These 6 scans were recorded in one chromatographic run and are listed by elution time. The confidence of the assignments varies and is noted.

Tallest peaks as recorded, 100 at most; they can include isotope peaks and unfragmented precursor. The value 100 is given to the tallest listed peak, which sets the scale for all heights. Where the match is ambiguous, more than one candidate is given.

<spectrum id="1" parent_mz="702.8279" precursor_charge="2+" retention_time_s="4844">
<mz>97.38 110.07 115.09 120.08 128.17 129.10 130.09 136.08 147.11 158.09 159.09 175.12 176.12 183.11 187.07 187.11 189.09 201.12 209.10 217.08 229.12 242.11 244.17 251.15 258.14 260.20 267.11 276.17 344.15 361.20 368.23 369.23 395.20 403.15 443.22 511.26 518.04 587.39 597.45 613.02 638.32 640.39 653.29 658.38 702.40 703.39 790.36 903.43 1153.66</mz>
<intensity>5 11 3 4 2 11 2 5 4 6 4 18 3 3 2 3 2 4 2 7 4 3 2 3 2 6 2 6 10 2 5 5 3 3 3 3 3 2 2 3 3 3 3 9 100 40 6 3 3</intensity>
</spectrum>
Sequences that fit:
1. TDADVLHEEGYR (prob. 99%)
Mods: none; Monoisotopic mass: 1403.6317 Da; Explained intensity: 21%; Bonds covered: 7 of 11; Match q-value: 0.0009; Protein: MIR domain-containing protein (CHLRE_16g665450v5, A0A2K3CTW4); Stretches of unproven order: T1-D2, A3-D4, G10-Y11
Fragment annotation: y1+ +R 175.12, y3+ +GY 395.20, y5+ +EE 653.29, y6+ +H 790.36, y7+ +L 903.43, b2+ +TD 217.08, b4+ +AD 403.15, y1-NH3+ 158.09, y7-H2O++ 443.22, a2+ 189.09, immonium H 110.07, immonium Y 136.08, y1+ isotope 176.12

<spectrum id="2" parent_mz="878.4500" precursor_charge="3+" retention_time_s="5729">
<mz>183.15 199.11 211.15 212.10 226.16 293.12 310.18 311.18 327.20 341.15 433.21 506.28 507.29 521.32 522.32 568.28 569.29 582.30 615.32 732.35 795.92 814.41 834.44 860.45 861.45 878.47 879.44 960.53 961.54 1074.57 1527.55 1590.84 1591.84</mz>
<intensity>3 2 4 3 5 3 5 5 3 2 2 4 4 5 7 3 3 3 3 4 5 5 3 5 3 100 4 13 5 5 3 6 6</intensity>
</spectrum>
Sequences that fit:
1. TPKPNEM(ox)EVPGPGAHNPNFGALSVR selected as M+1 (prob. 55%)
2. anything else (prob. 45%)
Fragment annotation: y9+ 960.53, y10+ +N 1074.57, y16+ 1590.84, y16++ 795.92, b2+ +TP 199.11, b3+ +K 327.20, b3-NH3+ 310.18, int GPG 212.10, int PNE 341.15, y16+ isotope 1591.84

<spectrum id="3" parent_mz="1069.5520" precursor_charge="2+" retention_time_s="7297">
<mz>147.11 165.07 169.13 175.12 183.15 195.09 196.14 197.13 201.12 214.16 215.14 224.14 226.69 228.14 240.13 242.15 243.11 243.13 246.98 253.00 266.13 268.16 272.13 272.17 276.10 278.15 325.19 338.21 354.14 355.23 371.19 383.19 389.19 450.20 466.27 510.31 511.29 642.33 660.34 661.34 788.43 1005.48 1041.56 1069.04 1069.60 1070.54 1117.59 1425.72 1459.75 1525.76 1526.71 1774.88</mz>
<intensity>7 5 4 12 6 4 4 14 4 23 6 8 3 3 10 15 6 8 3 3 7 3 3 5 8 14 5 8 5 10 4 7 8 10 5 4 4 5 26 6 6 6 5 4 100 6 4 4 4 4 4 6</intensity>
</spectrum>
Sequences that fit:
1. QLLEQGGMYSLEKPIGDMK selected as M+1 (prob. 98%)
Mods: none; Monoisotopic mass: 2136.0595 Da; Explained intensity: 43%; Bonds covered: 9 of 18; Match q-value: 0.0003; Stretches of unproven order: Q1-L2, E4-Q5, G6-Y9, S10-E12, P14-I15, G16-D17
Fragment annotation: y1+ +K 147.11, y2+ +M 278.15, y4+ +GD 450.20, y6+ +PI 660.34, y7+ +K 788.43, y10+ +SLE 1117.59, y14+ 1525.76, b2+ +QL 242.15, b3+ +L 355.23, y6-H2O+ 642.33, b2-H2O+ 224.14, b3-NH3+ 338.21, b4-H2O+ 466.27, a2+ 214.16, precursor++ 1069.04, int SL 201.12, int LE-CO 215.14, int QGG 243.11, int LE 243.13, int PIG 268.16, int LEQ 371.19, int PIGD 383.19, y6+ isotope 661.34

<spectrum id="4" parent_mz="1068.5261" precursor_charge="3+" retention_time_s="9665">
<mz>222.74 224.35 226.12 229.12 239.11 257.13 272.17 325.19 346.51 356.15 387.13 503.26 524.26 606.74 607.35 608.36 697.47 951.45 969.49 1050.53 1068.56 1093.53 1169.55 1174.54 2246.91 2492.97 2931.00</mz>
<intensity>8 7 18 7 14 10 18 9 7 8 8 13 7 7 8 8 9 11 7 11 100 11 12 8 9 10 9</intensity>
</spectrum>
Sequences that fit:
1. HTVVGLPEEMPDTNSQVVVAFYVADAQER selected as M+2 (prob. 35%)
2. HTVVGLPEEMPDTN(deam)SQVVVAFYVADAQER selected as M+1 (prob. 20%)
3. HTVVGLPEEMPDTNSQ(deam)VVVAFYVADAQER selected as M+1 (prob. 5%)
4. anything else (prob. 40%)
Deamidation and a 13C precursor both add about 1 Da.
Fragment annotation (best match): y4+ 503.26, y8+ 951.45, y10+ +AF 1169.55, b2+ +HT 239.11, b6+ 607.35, b10+ 1093.53, b6+ isotope 608.36

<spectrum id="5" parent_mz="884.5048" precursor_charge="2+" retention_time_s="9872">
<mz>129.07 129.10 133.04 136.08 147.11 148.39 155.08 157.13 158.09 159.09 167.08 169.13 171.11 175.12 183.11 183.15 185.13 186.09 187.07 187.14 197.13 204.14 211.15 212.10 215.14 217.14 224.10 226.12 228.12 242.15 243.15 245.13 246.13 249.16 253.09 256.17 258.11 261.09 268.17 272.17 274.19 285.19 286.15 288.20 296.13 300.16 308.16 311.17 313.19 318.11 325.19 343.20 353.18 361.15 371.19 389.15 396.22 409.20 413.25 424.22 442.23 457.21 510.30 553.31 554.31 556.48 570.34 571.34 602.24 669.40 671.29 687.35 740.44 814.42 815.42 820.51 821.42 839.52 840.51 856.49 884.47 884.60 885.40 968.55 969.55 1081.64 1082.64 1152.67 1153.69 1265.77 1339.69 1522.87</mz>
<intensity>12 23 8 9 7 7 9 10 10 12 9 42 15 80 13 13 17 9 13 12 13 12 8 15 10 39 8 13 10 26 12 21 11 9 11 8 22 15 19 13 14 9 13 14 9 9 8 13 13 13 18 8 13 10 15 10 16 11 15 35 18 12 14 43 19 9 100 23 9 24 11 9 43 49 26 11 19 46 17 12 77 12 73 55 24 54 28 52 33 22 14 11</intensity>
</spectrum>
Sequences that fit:
1. LMEGALALEVAVPGLQR selected as M+1 (prob. 99%)
Mods: none; Monoisotopic mass: 1765.9760 Da; Explained intensity: 48%; Bonds covered: 10 of 16; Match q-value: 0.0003; Protein: MIR domain-containing protein (CHLRE_16g665450v5, A0A2K3CTW4); Stretches of unproven order: L1-M2, E3-A5, P13-Q16
Fragment annotation: y1+ +R 175.12, y5+ 570.34, y6+ +V 669.40, y7+ +A 740.44, y8+ +V 839.52, y9+ +E 968.55, y10+ +L 1081.64, y11+ +A 1152.67, y12+ +L 1265.77, y15+ +EGA 1522.87, b2+ +LM 245.13, y1-NH3+ 158.09, y2-NH3+ 286.15, y5-NH3+ 553.31, a2+ 217.14, int GAL 242.15, int ALA 256.17, int EGA 258.11, int AVP 268.17, int EVA 300.16, int GALA 313.19, int MEG 318.11, int AVPG 325.19, int EGAL 371.19, int MEGA 389.15, int PGLQ 396.22, y5-NH3+ isotope 554.31, y5+ isotope 571.34, y8+ isotope 840.51, y9+ isotope 969.55, y10+ isotope 1082.64

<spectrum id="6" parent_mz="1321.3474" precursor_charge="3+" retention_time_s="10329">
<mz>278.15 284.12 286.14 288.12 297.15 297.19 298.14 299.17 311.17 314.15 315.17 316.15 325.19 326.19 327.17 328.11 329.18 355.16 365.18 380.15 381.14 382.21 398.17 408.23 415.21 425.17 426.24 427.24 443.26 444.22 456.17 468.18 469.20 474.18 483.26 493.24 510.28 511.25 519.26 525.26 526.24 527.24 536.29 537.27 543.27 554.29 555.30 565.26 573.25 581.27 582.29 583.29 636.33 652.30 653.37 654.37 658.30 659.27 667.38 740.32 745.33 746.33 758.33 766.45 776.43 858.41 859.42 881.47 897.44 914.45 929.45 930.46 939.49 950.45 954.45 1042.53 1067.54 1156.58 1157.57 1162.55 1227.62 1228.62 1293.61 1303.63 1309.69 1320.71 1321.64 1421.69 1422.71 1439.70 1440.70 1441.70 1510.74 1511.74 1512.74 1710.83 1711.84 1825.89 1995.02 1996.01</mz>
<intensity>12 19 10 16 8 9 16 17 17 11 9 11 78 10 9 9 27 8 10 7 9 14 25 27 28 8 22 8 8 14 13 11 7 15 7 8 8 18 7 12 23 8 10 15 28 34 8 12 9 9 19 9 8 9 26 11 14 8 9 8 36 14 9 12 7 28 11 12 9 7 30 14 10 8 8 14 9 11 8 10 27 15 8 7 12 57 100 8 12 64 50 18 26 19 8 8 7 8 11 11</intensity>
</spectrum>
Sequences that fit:
1. VDTEGAGQLTLPQVTQVLDGLNSLAPDANLALSDQHMK selected as M+2 (prob. 90%)
Mods: none; Monoisotopic mass: 3958.9946 Da; Explained intensity: 62%; Bonds covered: 16 of 37; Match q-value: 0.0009; Stretches of unproven order: V1-T3, E4-A6, G7-Q8, L9-N22, S23-L24, P26-D27, M37-K38
Fragment annotation: y2+ +MK 278.15, y3+ +H 415.21, y4+ +Q 543.27, y5+ +D 658.30, y6+ +S 745.33, y7+ +L 858.41, y8+ +A 929.45, y9+ +L 1042.53, y10+ +N 1156.58, y11+ +A 1227.62, y13+ +PD 1439.70, y14+ +A 1510.74, y16+ +SL 1710.83, b3+ +VDT 316.15, b6+ +EGA 573.25, b8+ +GQ 758.33, y4-H2O+ 525.26, y4-NH3+ 526.24, y13-H2O+ 1421.69, b3-H2O+ 298.14, b8-H2O+ 740.32, b10-H2O+ 954.45, b11-H2O+ 1067.54, int APD 284.12, int LDG 286.14, int TEG 288.12, int LNS-H2O 297.15, int GQL 299.17, int QVT-H2O 311.17, int GAGQ 314.15, int LNS 315.17, int PQV 325.19, int QVT 329.18, int APDA 355.16, int PDAN 398.17, int SDQH 468.18, int PDANL 511.25, int PQVTQ 554.29, int PDANLA 582.29, int PQVTQV 653.37, int PQV isotope 326.19, y4-NH3+ isotope 527.24, int PQVTQ isotope 555.30, int PDANLA isotope 583.29, int PQVTQV isotope 654.37, y6+ isotope 746.33, y7+ isotope 859.42, y8+ isotope 930.46, y11+ isotope 1228.62, y13+ isotope 1440.70, y13+ 2nd isotope 1441.70, y14+ isotope 1511.74, y14+ 2nd isotope 1512.74, y16+ isotope 1711.84

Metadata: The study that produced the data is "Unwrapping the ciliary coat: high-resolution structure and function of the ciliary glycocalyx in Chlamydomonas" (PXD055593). Species of origin: Chlamydomonas reinhardtii. The sample: strain: M32; genotype: wild type; material: isolated cilia. Digested with trypsin. The peptide ions were fragmented by HCD; the mass spectrometer was Q Exactive HF.